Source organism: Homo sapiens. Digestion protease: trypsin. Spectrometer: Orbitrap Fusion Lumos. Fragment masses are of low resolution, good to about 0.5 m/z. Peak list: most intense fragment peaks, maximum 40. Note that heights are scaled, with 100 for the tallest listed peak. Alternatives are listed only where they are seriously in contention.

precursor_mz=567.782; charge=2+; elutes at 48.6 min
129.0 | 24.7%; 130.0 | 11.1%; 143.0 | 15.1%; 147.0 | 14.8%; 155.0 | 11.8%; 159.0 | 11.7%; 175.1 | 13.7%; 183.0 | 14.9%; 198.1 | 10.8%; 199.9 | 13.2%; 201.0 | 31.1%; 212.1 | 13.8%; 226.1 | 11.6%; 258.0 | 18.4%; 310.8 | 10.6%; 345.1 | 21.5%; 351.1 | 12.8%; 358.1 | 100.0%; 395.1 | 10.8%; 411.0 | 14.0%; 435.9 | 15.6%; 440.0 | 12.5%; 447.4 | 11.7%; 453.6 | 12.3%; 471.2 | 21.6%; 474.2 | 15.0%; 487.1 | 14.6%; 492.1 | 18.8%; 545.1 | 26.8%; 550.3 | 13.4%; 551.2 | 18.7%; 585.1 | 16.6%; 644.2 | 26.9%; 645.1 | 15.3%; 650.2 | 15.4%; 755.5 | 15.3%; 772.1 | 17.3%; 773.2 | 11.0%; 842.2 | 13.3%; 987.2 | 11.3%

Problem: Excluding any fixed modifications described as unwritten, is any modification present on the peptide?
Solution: Yes (oxidation on M1).

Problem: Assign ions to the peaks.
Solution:
y1 +R	175.1
y3 +LG	345.1
y4 +E	474.2
y5 +A	545.1
y9	987.2
y6 or b6-NH3	644.2
b7-H2O or y7	772.1

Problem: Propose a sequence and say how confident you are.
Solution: M(ox)SQQVAELGR
Confidence: 99%
Also possible: none

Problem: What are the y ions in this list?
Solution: y1, y3, y4, y5 and y9.

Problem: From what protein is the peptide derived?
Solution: Nesprin-1 (SYNE1, Q8NF91), residues 5602 to 5611.